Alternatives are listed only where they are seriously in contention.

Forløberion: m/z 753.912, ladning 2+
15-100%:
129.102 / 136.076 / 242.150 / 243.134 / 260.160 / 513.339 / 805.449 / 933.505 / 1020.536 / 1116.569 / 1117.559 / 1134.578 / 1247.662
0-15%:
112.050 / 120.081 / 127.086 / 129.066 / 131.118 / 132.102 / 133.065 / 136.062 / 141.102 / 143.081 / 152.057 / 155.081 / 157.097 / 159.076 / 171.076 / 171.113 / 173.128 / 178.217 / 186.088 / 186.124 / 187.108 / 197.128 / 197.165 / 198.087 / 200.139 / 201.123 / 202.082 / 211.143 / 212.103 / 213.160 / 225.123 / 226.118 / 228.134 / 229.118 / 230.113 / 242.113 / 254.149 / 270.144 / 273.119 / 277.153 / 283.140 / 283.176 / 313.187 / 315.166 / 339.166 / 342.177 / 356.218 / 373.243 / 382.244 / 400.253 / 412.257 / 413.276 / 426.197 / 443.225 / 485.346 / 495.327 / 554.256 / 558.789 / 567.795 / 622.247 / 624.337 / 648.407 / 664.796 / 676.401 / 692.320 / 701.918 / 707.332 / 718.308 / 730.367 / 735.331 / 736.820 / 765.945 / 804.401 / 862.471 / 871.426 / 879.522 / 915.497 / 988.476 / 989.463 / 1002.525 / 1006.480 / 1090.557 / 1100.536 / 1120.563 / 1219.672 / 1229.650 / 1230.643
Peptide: KIGTIYEGASNIQL - confident
Formula: C67H111N17O22; Backbone bonds with an ion: 10 of 13; From protein: Short/branched chain specific acyl-CoA dehydrogenase, mitochondrial (ACADSB, P45954); Location: 408-421; Precursor neutral mass: 1505.809 Da
Identified fragments: GA internal (129.066), y1 (132.102), imm(Y) (136.076), GT internal (159.076), IG internal (171.113), NI-28 internal (200.139), SN internal (202.082), NI internal (228.134), y2-18 (242.150), y2-17 (243.134), y2 (260.160), ASN internal (273.119), IY internal (277.153), SNI internal (315.166), y3-17 (356.218), y3 (373.243), b4-18 (382.244), b4 (400.253), SNIQ internal (443.225), a5 (485.346), b5-18 (495.327), b5 (513.339), b11-18^2+ (558.789), b11^2+ (567.795), b12^2+ (624.337), a6 (648.407), b6 (676.401), b7 (805.449), b8 (862.471), b9-18 (915.497), b9 (933.505), b10-18 (1002.525), b10 (1020.536), b11-18 (1116.569), b11-17 (1117.559), b11 (1134.578), a12 (1219.672), b12-18 (1229.650), b12-17 (1230.643), b12 (1247.662)

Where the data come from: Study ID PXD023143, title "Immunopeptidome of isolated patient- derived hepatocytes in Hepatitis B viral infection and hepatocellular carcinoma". Organism: Homo sapiens. The sample: extract: HLA-I bound peptides (immunoprecipitation). There was no protease digestion in this experiment. MS instrument: Orbitrap Fusion Lumos | fragmentation: HCD.